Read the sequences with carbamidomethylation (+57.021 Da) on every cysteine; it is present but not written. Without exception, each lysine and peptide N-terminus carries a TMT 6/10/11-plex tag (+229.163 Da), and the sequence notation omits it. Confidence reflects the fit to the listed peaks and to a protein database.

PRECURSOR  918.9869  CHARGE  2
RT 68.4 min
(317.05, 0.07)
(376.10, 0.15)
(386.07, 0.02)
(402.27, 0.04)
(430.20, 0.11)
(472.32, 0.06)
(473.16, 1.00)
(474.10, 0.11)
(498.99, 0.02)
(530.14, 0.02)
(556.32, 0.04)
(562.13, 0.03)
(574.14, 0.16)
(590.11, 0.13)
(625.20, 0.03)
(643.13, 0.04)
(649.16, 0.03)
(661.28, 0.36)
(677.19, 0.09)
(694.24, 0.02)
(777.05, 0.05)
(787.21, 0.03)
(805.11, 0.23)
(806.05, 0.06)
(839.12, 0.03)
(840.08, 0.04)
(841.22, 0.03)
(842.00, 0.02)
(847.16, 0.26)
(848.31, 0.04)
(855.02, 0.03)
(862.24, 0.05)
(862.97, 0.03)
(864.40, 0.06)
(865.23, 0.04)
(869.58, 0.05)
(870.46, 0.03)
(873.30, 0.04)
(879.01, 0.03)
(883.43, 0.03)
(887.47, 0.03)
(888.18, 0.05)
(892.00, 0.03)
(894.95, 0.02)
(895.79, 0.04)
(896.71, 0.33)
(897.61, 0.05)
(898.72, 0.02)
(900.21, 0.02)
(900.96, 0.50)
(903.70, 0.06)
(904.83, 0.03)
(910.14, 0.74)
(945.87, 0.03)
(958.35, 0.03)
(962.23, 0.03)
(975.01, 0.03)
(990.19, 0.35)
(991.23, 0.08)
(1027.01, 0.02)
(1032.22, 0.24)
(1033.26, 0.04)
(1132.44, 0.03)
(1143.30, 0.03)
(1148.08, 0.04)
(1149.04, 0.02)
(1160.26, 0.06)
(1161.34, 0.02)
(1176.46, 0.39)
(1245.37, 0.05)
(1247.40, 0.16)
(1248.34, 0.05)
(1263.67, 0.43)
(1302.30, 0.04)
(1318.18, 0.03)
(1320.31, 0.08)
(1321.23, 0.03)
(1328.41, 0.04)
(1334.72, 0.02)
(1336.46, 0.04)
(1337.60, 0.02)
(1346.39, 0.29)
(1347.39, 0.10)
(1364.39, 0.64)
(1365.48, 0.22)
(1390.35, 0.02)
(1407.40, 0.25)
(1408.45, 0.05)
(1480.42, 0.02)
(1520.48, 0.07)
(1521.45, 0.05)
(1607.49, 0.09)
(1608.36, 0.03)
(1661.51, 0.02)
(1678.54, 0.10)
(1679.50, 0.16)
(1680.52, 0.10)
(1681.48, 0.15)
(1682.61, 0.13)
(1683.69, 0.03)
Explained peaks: 376.10 is y1+; 473.16 is y2+; 574.14 is y3+; 661.28 is y4+; 847.16 is y5+; 1032.22 is y7+; 1160.26 is y8+; 1247.40 is y9+; 1407.40 is y10+; 1520.48 is y11+; 317.05 is b1+; 430.20 is b2+; 590.11 is b3+; 677.19 is b4+; 805.11 is b5+; 862.24 is b6+; 990.19 is b7+; 1176.46 is b8+; 1263.67 is b9+; 1364.39 is b10+; 643.13 is y4-H2O+; 958.35 is y6-NH3+; 1143.30 is y8-NH3+; 1390.35 is y10-NH3+; 787.21 is b5-H2O+; 1245.37 is b9-H2O+; 1346.39 is b10-H2O+; 562.13 is a3+; 649.16 is a4+; 777.05 is a5+; 962.23 is a7+; 1336.46 is a10+; 910.14 is precursor-H2O++; 474.10 is y2+ 13C; 806.05 is b5+ 13C; 848.31 is y5+ 13C; 991.23 is b7+ 13C; 1033.26 is y7+ 13C; 1161.34 is y8+ 13C; 1248.34 is y9+ 13C; 1365.48 is b10+ 13C; 1408.45 is y10+ 13C; 1521.45 is y11+ 13C
Sequence: SICSQGQWSTPK
Confidence: 0.99
Other candidates: none
Modified residues: only the fixed ones
Calculated monoisotopic mass: 1835.9606 Da
Precursor error: -0.7 ppm
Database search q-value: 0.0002
Source protein: Gamma-aminobutyric acid type B receptor subunit 1 (Gabbr1, Q9WV18)
Species: Mus musculus
Order not fixed by the main ion series: none

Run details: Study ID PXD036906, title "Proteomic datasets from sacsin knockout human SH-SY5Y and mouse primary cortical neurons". Organism: Mus musculus. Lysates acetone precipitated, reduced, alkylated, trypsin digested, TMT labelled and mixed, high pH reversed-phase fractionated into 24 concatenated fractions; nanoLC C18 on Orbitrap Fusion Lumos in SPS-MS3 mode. Protease used: trypsin. Fragmentation by CID. MS2 resolution: low (0.5 m/z tolerance).